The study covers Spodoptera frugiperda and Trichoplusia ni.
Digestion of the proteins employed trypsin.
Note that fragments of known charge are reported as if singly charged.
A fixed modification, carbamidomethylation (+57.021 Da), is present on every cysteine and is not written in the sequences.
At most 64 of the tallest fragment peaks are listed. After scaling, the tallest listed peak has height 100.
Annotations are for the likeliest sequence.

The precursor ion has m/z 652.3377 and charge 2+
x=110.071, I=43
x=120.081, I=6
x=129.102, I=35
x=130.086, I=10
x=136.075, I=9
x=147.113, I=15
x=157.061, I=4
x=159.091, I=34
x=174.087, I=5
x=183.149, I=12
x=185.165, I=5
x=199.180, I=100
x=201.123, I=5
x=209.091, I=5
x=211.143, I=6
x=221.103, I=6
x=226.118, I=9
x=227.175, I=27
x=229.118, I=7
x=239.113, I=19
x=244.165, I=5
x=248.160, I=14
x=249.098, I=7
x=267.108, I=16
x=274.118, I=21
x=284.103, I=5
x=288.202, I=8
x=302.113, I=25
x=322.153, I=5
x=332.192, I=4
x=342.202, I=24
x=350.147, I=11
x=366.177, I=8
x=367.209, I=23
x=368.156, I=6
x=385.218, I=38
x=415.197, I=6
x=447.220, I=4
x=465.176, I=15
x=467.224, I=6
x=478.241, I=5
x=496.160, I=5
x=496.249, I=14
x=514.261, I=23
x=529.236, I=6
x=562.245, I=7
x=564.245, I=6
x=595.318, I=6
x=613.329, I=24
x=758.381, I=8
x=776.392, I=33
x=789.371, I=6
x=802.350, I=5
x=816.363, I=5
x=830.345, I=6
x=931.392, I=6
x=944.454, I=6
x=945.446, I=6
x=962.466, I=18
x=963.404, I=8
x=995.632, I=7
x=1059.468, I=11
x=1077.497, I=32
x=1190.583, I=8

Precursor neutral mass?
1302.661 Da, which is the difference m/z − 1.00728 multiplied by 2.

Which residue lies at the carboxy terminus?
Lysine (K).

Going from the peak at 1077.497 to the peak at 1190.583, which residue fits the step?
That is a gap of 113.086, so it matches leucine or isoleucine (L/I) (residue mass 113.084).

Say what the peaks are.
147.113,y1 +K
248.160,y2 +T
385.218,y3 +H
514.261,y4 +E
613.329,y5 +V
776.392,y6 +Y
962.466,y7 +W
1077.497,y8 +D
1190.583,y9 +L
227.175,b2 +IL
342.202,b3 +D
129.102,y1-H2O
130.086,y1-NH3
367.209,y3-H2O
496.249,y4-H2O
595.318,y5-H2O
758.381,y6-H2O
944.454,y7-H2O
945.446,y7-NH3
199.180,a2
201.123,int. LD-CO
221.103,int. HT-H2O
229.118,int. LD
239.113,int. HT
249.098,int. EH-H2O
267.108,int. EH
274.118,int. DW-CO
302.113,int. DW
322.153,int. WY-CO
350.147,int. WY
366.177,int. VEH
368.156,int. EHT
415.197,int. LDW
465.176,int. DWY
467.224,int. VEHT
529.236,int. YVEH
564.245,int. DWYV
110.071,H immonium
136.075,Y immonium
159.091,W immonium

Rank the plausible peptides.
ILDWYVEHTK (prob. 99%)

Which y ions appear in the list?
y1, y2, y3, y4, y5, y6, y7, y8 and y9.

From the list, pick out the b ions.
b2 and b3.